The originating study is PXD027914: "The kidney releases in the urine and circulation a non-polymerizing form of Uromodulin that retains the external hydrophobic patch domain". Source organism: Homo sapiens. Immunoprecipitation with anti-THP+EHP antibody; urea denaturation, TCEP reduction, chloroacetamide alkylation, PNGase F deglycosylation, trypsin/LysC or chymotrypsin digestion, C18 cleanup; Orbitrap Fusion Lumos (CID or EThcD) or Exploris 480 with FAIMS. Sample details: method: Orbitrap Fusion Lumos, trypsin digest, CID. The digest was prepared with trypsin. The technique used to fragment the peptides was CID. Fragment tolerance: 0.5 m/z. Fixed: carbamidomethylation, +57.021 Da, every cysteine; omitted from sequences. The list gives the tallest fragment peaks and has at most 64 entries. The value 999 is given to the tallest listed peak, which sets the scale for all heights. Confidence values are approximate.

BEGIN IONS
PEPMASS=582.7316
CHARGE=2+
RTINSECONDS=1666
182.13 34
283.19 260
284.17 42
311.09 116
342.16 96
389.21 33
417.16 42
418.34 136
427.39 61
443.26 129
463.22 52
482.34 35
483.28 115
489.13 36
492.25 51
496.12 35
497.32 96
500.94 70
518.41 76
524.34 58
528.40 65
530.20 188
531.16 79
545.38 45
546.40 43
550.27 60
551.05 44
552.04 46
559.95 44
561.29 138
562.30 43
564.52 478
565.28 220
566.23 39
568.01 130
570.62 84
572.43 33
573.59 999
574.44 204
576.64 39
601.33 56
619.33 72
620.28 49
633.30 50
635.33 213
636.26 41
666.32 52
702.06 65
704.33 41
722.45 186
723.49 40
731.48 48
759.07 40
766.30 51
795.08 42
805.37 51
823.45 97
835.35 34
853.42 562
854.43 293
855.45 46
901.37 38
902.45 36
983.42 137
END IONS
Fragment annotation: 182.13 [y1 +Y], 342.16 [y2 +C], 443.26 [y3 +T], 530.20 [y4 +S], 601.33 [y5 +A], 463.22 [b4], 635.33 [b6 +TA], 722.45 [b7 +S], 823.45 [b8 +T], 983.42 [b9 +C], 704.33 [b7-H2O], 805.37 [b8-H2O], 573.59 [prec-H2O^2], 531.16 [y4 isotope], 636.26 [b6 isotope], 723.49 [b7 isotope]
Peptide: IM[+15.9949]SDTASTCY (99%)
Mods: oxidation on M2; Molecular formula: C46H73N11O20S2; Monoisotopic mass: 1163.4475 Da; Intensity explained: 35%; Observed mass: 1163.449 Da; Termini: one end was not made by the enzyme; Order taken from the database: I1-D4